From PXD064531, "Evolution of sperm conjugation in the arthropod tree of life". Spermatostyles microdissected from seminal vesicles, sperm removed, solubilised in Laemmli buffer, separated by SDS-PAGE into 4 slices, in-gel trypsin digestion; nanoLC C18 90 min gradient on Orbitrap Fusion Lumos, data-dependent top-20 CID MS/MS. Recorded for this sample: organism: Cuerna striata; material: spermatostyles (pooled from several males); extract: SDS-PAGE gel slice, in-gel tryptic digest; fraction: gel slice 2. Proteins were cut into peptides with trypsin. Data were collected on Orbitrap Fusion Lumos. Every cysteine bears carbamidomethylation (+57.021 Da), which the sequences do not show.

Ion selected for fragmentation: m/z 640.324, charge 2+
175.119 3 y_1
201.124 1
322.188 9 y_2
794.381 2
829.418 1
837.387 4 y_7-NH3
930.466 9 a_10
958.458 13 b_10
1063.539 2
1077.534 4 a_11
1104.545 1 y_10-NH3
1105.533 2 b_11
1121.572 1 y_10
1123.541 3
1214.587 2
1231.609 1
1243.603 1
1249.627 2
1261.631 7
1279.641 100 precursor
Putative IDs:
* ASGPLPNIGEFR and a sodium ion in place of a proton (+21.982 Da), position not fixed by the fragments, 40%
Neutral mass: 1278.633 Da